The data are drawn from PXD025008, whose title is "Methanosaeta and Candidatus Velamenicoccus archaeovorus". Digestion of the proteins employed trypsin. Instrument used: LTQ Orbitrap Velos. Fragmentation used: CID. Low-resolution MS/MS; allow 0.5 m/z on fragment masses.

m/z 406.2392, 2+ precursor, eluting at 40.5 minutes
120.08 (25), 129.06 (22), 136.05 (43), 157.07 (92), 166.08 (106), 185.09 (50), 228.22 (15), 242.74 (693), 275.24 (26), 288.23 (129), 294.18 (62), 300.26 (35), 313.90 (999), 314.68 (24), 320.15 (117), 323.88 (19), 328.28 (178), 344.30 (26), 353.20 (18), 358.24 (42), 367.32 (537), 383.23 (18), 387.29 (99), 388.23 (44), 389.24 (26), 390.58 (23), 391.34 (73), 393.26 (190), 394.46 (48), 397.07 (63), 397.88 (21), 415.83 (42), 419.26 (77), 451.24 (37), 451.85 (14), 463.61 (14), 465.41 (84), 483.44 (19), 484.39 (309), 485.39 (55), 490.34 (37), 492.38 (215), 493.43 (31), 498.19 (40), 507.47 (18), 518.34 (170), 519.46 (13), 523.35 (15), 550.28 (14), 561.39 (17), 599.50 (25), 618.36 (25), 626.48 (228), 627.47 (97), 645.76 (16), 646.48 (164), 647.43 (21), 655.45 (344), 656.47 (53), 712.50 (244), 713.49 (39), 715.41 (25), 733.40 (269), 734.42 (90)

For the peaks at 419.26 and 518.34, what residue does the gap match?
Spacing 99.08 -> valine (V), residue mass 99.07.

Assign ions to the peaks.
y1 +F at 166.08, y2 +K at 294.18, y3 +V at 393.26, y4 +V at 492.38, y5 +Y at 655.45, y5 2+ at 328.28, y6 +G at 712.50, b2 +VG at 157.07, b3 +Y at 320.15, b4 +V at 419.26, b5 +V at 518.34, b6 +K at 646.48, a2 at 129.06, a5 at 490.34, F immonium at 120.08, Y immonium at 136.05, y4 13C at 493.43, b5 13C at 519.46, b6 13C at 647.43, y5 13C at 656.47, y6 13C at 713.49

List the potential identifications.
VGYVVKF
Assignment confidence: 0.99

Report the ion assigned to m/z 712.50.
At m/z 712.50: y6, corresponding to the last 6 residues (GYVVKF), charge 1+.

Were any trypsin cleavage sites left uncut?
1 missed, following K6.

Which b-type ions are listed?
b2, b3, b4, b5 and b6.

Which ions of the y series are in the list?
y1, y2, y3, y4, y5 and y6.